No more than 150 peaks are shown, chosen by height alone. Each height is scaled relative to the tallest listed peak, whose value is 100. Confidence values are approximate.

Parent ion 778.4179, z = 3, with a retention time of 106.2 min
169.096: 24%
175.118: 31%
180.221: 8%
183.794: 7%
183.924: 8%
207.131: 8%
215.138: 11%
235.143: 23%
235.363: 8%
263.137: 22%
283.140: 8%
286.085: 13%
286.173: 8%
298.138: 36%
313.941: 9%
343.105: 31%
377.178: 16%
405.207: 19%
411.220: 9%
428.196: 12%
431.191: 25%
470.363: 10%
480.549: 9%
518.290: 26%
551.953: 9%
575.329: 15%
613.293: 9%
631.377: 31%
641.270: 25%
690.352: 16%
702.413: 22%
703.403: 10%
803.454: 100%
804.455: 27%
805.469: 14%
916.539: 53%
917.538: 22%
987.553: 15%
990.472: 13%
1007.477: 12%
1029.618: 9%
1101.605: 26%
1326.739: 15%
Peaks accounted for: 175.118 (y1 +R), 405.207 (y3 +TE), 518.290 (y4 +I), 631.377 (y5 +I), 702.413 (y6 +A), 803.454 (y7 +T), 916.539 (y8 +I), 1029.618 (y9 +L), 1326.739 (y12 +PAE), 263.137 (b2 +VY), 377.178 (b3 +N), 1007.477 (b9), 235.143 (a2), 169.096 (PA internal), 215.138 (IT internal), 283.140 (NPA internal), 286.173 (ITA internal), 298.138 (PAE internal), 411.220 (PAEL internal), 431.191 (PAFD internal), 804.455 (y7 iso1), 917.538 (y8 iso1)
Leading candidate: VYNPAFDVTPAELITAIITER (prob. 0.99)
PTMs: none; Theoretical neutral mass: 2332.2315 Da; Precursor error: +0.2 ppm; Share of listed intensity explained: 66%; Cleavages seen: 11 of 20; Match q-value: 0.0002

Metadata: Species: Nitrospira moscoviensis. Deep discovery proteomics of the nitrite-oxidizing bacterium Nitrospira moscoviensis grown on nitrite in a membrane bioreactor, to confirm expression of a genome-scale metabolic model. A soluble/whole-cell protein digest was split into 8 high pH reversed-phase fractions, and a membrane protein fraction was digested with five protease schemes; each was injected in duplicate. Sample conditions: run type: fraction series; strain: M-1; genome: NZ_CP011801.1; material: cells; medium: NOB mineral salts medium with nitrite; setting: membrane bioreactor, steady state; extract: soluble protein fraction, high pH reversed-phase fractionated; fraction: high pH fraction 7. The peptides result from digestion with trypsin. Recorded on Q Exactive.